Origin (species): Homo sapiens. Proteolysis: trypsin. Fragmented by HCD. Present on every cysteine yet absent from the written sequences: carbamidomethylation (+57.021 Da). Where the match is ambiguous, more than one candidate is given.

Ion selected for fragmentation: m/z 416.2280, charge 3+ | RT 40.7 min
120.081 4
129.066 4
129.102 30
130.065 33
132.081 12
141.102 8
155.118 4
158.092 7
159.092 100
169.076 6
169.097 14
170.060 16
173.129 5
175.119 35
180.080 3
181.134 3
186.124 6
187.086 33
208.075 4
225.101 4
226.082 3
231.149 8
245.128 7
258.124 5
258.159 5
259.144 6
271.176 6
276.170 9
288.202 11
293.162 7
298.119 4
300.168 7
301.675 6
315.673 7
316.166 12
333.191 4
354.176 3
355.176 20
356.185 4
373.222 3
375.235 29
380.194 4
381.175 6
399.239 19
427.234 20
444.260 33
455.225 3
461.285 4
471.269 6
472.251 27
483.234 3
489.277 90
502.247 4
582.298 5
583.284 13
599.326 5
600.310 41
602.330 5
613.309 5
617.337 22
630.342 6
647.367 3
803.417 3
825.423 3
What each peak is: 175.119 y1 +R, 288.202 y2 +I, 375.235 y3 +S, 489.277 y4 +N, 617.337 y5 +Q, 803.417 y6 +W, 276.170 b2 +KF, 373.222 b3 +P, 444.260 b4 +A, 630.342 b5 +W, 315.673 b5^2, 158.092 y1-NH3, 271.176 y2-NH3, 471.269 y4-H2O, 472.251 y4-NH3, 599.326 y5-H2O, 600.310 y5-NH3, 300.168 y5-H2O^2, 258.159 b2-H2O, 259.144 b2-NH3, 427.234 b4-NH3, 613.309 b5-NH3, 141.102 int PA-CO, 169.097 int PA, 245.128 int FP, 258.124 int AW, 316.166 int FPA, 355.176 int PAW, 483.234 int PAWQ, 502.247 int FPAW, 120.081 F immonium, 159.092 W immonium
Best match: KFPAWQNSIR (99%)
PTMs: none
Elemental formula: C58H87N17O14
Explained intensity: 68%
Bonds covered: 8 of 9
Measured neutral mass: 1245.662 Da
Residues whose order the peaks leave open: K1-F2